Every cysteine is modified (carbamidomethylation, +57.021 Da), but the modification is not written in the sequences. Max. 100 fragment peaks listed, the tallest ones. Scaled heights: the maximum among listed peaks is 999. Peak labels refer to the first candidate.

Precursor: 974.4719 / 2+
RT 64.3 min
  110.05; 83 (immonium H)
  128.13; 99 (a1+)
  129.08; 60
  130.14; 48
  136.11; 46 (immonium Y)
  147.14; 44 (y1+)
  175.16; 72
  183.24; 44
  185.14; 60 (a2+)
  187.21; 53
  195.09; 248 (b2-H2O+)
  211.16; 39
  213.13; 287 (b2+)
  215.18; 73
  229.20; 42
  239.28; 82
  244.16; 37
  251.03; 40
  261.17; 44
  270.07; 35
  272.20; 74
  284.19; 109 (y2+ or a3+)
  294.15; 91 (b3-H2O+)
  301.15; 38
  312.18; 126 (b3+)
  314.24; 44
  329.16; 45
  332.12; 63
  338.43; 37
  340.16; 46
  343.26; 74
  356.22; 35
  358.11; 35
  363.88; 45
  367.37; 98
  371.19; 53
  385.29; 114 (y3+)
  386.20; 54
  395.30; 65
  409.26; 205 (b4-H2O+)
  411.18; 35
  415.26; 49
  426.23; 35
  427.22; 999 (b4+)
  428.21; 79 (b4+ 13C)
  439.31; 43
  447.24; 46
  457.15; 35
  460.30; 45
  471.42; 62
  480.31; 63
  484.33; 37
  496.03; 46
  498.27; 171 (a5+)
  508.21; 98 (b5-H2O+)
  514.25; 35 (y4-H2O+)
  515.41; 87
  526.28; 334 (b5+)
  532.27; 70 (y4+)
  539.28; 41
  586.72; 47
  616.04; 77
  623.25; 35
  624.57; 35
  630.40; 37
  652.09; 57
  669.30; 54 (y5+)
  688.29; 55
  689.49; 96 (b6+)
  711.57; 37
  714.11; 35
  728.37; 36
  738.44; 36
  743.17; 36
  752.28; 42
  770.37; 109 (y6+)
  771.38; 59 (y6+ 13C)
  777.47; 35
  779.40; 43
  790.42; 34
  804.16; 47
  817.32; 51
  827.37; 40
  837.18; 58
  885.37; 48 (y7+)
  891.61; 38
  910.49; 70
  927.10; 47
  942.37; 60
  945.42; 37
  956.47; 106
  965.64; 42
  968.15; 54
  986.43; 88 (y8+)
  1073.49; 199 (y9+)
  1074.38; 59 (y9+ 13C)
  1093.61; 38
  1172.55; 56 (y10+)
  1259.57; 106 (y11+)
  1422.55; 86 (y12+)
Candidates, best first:
#1 [Acetyl]-LGVDVYSVSTDTHFTHK (0.85)
Molecular formula: C87H130N22O29
Mass error: -4.2 ppm
Share of listed intensity explained: 55%
Bonds covered: 14 of 16
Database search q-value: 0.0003
Neutral mass: 1946.929 Da

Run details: Derived from Salmonella phage SPN3US. The peptides come from proteins digested with trypsin. What were the spectra measured on? Orbitrap Fusion Lumos. Fragment masses are of low resolution, good to about 0.5 m/z.